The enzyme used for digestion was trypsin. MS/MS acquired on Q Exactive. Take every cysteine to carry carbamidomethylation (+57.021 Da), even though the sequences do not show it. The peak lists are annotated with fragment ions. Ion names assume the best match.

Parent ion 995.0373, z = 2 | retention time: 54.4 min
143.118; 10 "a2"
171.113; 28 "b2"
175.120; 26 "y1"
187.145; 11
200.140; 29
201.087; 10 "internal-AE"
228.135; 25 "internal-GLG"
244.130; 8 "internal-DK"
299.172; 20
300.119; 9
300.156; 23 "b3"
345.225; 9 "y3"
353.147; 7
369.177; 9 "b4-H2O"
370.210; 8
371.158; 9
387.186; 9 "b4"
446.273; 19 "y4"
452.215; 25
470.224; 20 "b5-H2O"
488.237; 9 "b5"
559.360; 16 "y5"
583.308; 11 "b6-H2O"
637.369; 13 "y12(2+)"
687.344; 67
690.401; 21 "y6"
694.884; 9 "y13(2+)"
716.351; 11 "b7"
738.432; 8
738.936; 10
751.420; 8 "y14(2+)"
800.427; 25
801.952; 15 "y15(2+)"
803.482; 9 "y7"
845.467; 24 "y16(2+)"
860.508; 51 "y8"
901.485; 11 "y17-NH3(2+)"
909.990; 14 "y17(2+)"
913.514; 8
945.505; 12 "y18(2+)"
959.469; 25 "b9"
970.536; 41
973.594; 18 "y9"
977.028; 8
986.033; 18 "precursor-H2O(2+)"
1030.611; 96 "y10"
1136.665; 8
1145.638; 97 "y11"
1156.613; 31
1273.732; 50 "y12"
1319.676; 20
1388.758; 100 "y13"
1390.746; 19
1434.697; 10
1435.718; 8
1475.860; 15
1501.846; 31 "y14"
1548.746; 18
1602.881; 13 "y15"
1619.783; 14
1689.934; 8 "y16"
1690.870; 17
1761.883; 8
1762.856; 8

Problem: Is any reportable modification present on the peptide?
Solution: No modification to report.

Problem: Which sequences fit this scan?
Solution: VAESTIDKDGLGLMLTAVR
Conf.: 0.99

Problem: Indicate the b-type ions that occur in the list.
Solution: b2, b3, b4, b5, b7 and b9.

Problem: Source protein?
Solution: 3'(2'),5'-bisphosphate nucleotidase (FUG_LOCUS425975, A0A2H3HLV9, Gibberella zeae), residues 175 to 193.

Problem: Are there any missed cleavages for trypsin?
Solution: 1, after K8.